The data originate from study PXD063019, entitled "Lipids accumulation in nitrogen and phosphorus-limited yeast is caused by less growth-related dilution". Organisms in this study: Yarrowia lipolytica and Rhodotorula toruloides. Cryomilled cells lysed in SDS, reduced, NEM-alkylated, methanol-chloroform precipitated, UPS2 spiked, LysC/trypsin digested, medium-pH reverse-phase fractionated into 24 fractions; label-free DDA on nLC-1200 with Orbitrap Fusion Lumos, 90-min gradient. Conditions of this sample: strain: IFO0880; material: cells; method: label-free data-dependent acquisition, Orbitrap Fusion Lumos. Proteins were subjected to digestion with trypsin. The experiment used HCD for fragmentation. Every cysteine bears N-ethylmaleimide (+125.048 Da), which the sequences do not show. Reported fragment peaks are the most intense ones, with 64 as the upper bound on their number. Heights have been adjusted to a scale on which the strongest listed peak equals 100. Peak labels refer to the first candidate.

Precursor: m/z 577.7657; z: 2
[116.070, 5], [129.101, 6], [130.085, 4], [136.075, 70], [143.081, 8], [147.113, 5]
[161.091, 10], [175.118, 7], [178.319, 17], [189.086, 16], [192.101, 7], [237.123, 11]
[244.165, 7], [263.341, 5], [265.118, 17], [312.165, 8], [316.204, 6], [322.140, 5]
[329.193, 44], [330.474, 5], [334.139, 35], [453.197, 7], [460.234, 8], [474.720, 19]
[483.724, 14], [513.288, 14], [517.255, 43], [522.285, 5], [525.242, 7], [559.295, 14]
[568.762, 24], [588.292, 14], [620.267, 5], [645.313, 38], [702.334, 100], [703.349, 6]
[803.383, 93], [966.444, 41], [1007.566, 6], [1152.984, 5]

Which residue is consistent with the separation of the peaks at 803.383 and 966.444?
The gap equals 163.061 and corresponds to tyrosine (Y), which has a residue mass of 163.063.

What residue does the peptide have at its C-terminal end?
R = arginine.

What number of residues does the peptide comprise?
Residues: 12.

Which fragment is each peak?
y1 +R: 175.118
y3 +PG: 329.193
y4 +M: 460.234
y5 +G: 517.255
y6 +A: 588.292
y7 +G: 645.313
y8 +G: 702.334
y9 +T: 803.383
y10 +Y: 966.444
y10++: 483.724
b2 +ST: 189.086
b4 +YT: 453.197
y3-NH3: 312.165
y10-H2O++: 474.720
y11-H2O++: 525.242
b3-H2O: 334.139
b7-H2O: 620.267
a2: 161.091
precursor-H2O++: 568.762
int TY-CO: 237.123
int TY: 265.118
int YTG: 322.140
imm. Y: 136.075

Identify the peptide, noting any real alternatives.
STYTGGAGMPGR [very strong]

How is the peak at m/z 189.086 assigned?
Peak m/z 189.086 -> b2: the first 2 residues (ST), charge 1+.

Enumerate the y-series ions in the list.
y1, y3, y4, y5, y6, y7, y8, y9 and y10.

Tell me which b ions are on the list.
b2 and b4.